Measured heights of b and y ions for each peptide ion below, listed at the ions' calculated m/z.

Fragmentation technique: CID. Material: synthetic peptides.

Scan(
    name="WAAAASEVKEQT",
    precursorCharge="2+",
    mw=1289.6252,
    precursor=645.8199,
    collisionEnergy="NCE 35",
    peakList={1171.574: (50, "b11"), 1104.553: (10, "y11"), 1043.516: (180, "b10"), 1033.516: (230, "y10"), 962.479: (150, "y9"), 914.473: (130, "b9"), 891.442: (340, "y8"), 820.405: (420, "y7"), 786.378: (190, "b8"), 733.373: (130, "y6"), 687.310: (120, "b7"), 604.330: (210, "y5"), 586.291: (999, "b11++"), 558.267: (60, "b6"), 552.780: (70, "y11++"), 522.261: (70, "b10++"), 517.262: (50, "y10++"), 505.262: (250, "y4"), 481.743: (10, "y9++"), 471.235: (210, "b5"), 457.740: (20, "b9++"), 446.225: (10, "y8++"), 400.198: (120, "b4"), 377.167: (20, "y3"), 329.161: (160, "b3"), 258.124: (130, "b2"), 248.124: (20, "y2")}
)

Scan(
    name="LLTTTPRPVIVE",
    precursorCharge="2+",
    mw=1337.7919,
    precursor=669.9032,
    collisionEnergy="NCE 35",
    peakList={1191.746: (90, "b11"), 1112.631: (300, "y10"), 1092.678: (519, "b10"), 1011.583: (130, "y9"), 979.594: (90, "b9"), 910.536: (170, "y8"), 809.488: (999, "y7"), 783.472: (80, "b7"), 712.435: (20, "y6"), 613.361: (10, "y11++"), 596.377: (280, "b11++"), 556.334: (150, "y5"), 546.842: (150, "b10++"), 530.318: (240, "b5"), 490.300: (20, "b9++"), 429.271: (20, "b4"), 360.213: (20, "y3"), 328.223: (60, "b3"), 247.129: (150, "y2"), 227.175: (50, "b2")}
)

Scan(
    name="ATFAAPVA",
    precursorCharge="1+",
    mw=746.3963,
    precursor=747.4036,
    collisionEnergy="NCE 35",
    peakList={658.356: (490, "b7"), 575.319: (60, "y6"), 559.287: (80, "b6"), 462.235: (999, "b5"), 428.250: (40, "y5"), 391.198: (80, "b4"), 357.213: (110, "y4"), 320.160: (30, "b3"), 286.176: (639, "y3")}
)

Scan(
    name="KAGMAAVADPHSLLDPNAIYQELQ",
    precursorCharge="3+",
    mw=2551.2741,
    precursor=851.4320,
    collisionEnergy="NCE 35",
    peakList={1477.747: (10, "b15"), 1203.610: (759, "b23++"), 1190.569: (80, "y10"), 1148.568: (240, "y21++"), 1147.068: (529, "b22++"), 1083.047: (190, "y20++"), 1075.542: (100, "y9"), 1018.517: (390, "b20++"), 1012.010: (10, "y18++"), 962.476: (20, "y17++"), 936.985: (999, "b19++"), 926.957: (20, "y16++"), 880.443: (220, "b18++"), 869.444: (110, "y15++"), 815.408: (200, "b9"), 793.409: (80, "y6"), 787.903: (30, "b16++"), 739.377: (290, "b15++"), 700.381: (20, "b8"), 681.864: (220, "b14++"), 680.325: (280, "y5"), 629.344: (10, "b7"), 625.322: (60, "b13++"), 517.262: (60, "y4"), 389.203: (10, "y3"), 260.160: (20, "y2")}
)

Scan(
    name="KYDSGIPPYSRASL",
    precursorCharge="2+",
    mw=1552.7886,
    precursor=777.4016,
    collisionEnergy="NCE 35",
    peakList={1425.701: (40, "y13"), 1262.638: (40, "y12"), 1147.611: (90, "y11"), 1060.579: (30, "y10"), 1021.499: (10, "b9"), 1003.557: (20, "y9"), 890.473: (999, "y8"), 793.420: (40, "y7"), 761.383: (20, "b7"), 711.854: (50, "b13++"), 668.338: (20, "b12++"), 664.330: (430, "b6"), 632.820: (10, "b11++"), 551.246: (10, "b5"), 533.304: (20, "y5"), 407.193: (40, "b3")}
)

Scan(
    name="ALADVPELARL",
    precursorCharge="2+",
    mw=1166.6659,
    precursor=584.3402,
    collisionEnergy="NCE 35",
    peakList={1036.579: (30, "b10"), 983.552: (130, "y9"), 912.515: (70, "y8"), 880.477: (50, "b9"), 809.440: (40, "b8"), 797.488: (70, "y7"), 698.420: (999, "y6"), 696.356: (10, "b7"), 601.367: (20, "y5"), 567.314: (90, "b6"), 548.822: (10, "y10++"), 518.793: (340, "b10++"), 492.280: (60, "y9++"), 472.324: (20, "y4"), 470.261: (549, "b5"), 399.248: (30, "y7++"), 371.193: (80, "b4"), 359.240: (50, "y3"), 288.203: (50, "y2"), 256.166: (30, "b3"), 185.128: (50, "b2")}
)

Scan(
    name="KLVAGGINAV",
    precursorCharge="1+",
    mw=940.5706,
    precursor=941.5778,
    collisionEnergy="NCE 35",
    peakList={824.499: (999, "b9"), 813.483: (80, "y9"), 753.462: (400, "b8"), 700.399: (90, "y8"), 639.419: (819, "b7"), 601.330: (140, "y7"), 530.293: (30, "y6"), 526.335: (120, "b6"), 469.313: (110, "b5"), 412.292: (160, "b4"), 341.255: (40, "b3"), 303.166: (10, "y3")}
)